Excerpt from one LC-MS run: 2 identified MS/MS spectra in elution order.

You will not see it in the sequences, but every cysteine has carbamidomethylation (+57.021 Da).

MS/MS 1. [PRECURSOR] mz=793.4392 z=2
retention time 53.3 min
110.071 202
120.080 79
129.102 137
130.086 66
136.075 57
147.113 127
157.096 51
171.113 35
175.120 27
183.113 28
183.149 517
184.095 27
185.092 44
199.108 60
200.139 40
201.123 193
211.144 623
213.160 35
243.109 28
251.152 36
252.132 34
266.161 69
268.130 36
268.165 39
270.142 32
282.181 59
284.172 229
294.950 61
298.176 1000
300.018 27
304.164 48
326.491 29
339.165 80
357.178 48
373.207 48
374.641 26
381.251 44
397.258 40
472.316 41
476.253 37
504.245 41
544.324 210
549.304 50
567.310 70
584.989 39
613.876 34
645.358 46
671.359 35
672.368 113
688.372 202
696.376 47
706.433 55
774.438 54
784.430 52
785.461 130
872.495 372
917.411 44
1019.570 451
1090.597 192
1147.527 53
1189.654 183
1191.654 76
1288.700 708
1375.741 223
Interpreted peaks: y1 +K at 147.113 | y2 +H at 284.172 | y3 +L at 397.258 | y4 +F at 544.324 | y6 +LQ at 785.461 | y7 +S at 872.495 | y8 +F at 1019.570 | y9 +A at 1090.597 | y10 +T at 1191.654 | y11 +P at 1288.700 | y12 +S at 1375.741 | y12++ at 688.372 | b2 +PL at 211.144 | b3 +S at 298.176 | b6 +PTA at 567.310 | y1-H2O at 129.102 | y1-NH3 at 130.086 | y2-H2O at 266.161 | b6-H2O at 549.304 | b7-H2O at 696.376 | a2 at 183.149 | p-H2O++ at 784.430 | SP-CO internal at 157.096 | PT-CO internal at 171.113 | LS-H2O internal at 183.113 | SP internal at 185.092 | PT internal at 199.108 | LS internal at 201.123 | LH internal at 251.152 | PTA-H2O internal at 252.132 | PTA internal at 270.142 | SPTA internal at 357.178 | FSLQ internal at 476.253 | PTAFS internal at 504.245 | Imm-H at 110.071 | Imm-F at 120.080
Peptide candidates:
1. PLSPTAFSLQFLHK - confident, 99%
Modified residues: none | Neutral mass: 1584.864 Da

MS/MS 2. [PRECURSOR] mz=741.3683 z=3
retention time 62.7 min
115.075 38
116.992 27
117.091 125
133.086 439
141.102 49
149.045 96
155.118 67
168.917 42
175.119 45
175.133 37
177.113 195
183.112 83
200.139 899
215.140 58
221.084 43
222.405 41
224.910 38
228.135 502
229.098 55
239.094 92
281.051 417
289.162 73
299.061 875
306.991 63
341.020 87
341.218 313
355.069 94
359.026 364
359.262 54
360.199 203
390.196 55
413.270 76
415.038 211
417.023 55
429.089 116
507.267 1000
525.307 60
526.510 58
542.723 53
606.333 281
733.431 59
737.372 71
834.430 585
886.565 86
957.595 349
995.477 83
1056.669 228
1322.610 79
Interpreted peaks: y1 +R at 175.119 | y2 +N at 289.162 | y3 +A at 360.199 | y4 +F at 507.267 | y5 +V at 606.333 | y6 +M at 737.372 | y7 +P at 834.430 | y12 at 1322.610 | b2 +NI at 228.135 | b3 +I at 341.218 | b5-H2O at 525.307 | a2 at 200.139 | IT internal at 215.140
Peptide candidates:
1. NIITTELNSATDNPMVFANR as its M+1 isotope - probable, 90%
Modified residues: none | Neutral mass: 2221.083 Da (M+1 peak)

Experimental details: Sample species: Homo sapiens. Peptides were generated by digestion with trypsin. Tandem mass spectra were obtained by HCD.